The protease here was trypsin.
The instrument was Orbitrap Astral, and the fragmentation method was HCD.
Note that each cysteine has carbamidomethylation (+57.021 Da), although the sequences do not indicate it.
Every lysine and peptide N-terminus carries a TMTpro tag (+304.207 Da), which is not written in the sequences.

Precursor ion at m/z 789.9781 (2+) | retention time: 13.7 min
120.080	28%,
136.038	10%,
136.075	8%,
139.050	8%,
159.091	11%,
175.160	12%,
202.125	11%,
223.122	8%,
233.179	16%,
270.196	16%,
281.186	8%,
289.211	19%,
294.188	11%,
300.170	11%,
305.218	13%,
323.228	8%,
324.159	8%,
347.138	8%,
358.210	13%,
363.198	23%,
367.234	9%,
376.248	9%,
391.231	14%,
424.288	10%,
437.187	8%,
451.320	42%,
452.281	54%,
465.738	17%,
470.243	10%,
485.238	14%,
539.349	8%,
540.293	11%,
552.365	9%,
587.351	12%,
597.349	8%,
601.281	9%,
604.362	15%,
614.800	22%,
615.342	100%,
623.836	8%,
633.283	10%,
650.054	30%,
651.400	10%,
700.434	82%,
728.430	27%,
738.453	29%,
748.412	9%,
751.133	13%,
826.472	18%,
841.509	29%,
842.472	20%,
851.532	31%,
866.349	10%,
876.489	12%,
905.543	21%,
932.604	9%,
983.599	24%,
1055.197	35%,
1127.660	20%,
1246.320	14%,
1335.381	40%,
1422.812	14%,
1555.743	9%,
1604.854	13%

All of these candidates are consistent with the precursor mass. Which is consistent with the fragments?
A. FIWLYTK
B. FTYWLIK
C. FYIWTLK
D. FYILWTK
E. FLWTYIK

The peptide is FYILWTK (D). A count of matched b and y ions gives 4 for A, 3 for B, 6 for C, 9 for D and 3 for E.

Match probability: 99%
Peak annotations:
y1	451.320
y2	552.365
y3	738.453
y4	851.532
y6	1127.660
b1	452.281
b2	615.342
b3	728.430
b4	841.509
a1	424.288
a2	587.351
a3	700.434
int LW	300.170
Imm-F	120.080
Imm-Y	136.075
Imm-W	159.091